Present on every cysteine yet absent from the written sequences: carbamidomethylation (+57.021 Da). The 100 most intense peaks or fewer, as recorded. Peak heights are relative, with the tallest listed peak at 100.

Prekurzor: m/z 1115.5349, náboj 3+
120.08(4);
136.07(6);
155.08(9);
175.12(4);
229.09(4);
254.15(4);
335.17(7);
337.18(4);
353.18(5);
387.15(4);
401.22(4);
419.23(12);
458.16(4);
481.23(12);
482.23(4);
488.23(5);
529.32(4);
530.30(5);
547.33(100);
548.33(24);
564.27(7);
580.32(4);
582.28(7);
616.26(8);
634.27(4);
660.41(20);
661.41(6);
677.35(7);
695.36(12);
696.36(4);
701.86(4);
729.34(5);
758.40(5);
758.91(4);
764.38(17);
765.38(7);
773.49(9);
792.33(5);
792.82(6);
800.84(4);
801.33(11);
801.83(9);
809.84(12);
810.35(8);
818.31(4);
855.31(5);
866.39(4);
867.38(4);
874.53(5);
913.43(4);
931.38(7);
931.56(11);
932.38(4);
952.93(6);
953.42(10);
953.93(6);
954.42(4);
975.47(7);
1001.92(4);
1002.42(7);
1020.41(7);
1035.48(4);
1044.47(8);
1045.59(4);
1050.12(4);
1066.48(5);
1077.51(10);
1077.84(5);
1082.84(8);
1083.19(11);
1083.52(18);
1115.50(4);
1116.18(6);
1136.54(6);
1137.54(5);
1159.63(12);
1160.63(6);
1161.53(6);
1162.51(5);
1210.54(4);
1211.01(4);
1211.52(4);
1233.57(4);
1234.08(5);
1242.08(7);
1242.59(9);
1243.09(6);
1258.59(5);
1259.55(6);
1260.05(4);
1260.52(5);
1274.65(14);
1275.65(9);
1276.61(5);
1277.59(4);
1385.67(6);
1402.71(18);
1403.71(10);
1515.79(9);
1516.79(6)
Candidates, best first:
1) PGPTQTLS[Phospho]PNGENNNDIIQDNNGTIIPFRK, probability 0.99
PTMs: phosphorylation on S8
Formula: C139H223N42O52P
Calculated mass: 3343.5834 Da
Mass error: -0.2 ppm
Matched intensity: 66%
Protein match: Microtubule-associated protein RP/EB family member 2 (MAPRE2, Q15555)
Protein positions: 2-31
Protein's organism: Homo sapiens
Precursor neutral mass: 3343.583 Da
Stretches of unproven order: P1-G2, P3-T4, P9-N10, G11-I17, P27-K30
Ions assigned: 120.08 F immonium, 155.08 b2+, 229.09 internal-NN, 335.17 b4-H2O+, 353.18 b4+, 387.15 internal-NNGT, 401.22 internal-PFR, 458.16 internal-NNND, 481.23 b5+, 482.23 b5+ iso1, 529.32 y4-H2O+, 530.30 y4-NH3+, 547.33 y4+, 548.33 y4+ iso1, 564.27 b6-H2O+, 580.32 y10++, 582.28 b6+, 660.41 y5+, 661.41 y5+ iso1, 677.35 b7-H2O+, 695.36 b7+, 696.36 b7+ iso1, 701.86 y12++, 758.40 y13++, 758.91 y13++ iso1, 764.38 b8-H3PO4+, 765.38 b8-H3PO4+ iso1, 773.49 y6+, 874.53 y7+, 931.56 y8+, 975.47 b10-H3PO4+, 1045.59 y9+, 1082.84 p-H3PO4+++, 1083.19 p-H3PO4+++ iso1, 1083.52 p-H3PO4+++ iso2, 1115.50 p+++, 1136.54 y20++, 1159.63 y10+, 1160.63 y10+ iso1, 1161.53 b12-H3PO4+, 1233.57 y22-NH3++, 1234.08 y22-NH3++ iso1, 1242.08 y22++, 1242.59 y22++ iso1, 1243.09 y22++ iso2, 1274.65 y11+, 1275.65 y11+ iso1, 1276.61 y23-H3PO4++, 1385.67 y12-NH3+, 1402.71 y12+, 1403.71 y12+ iso1, 1515.79 y13+, 1516.79 y13+ iso1

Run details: Species of origin: Homo sapiens. Instrument used: Orbitrap Fusion.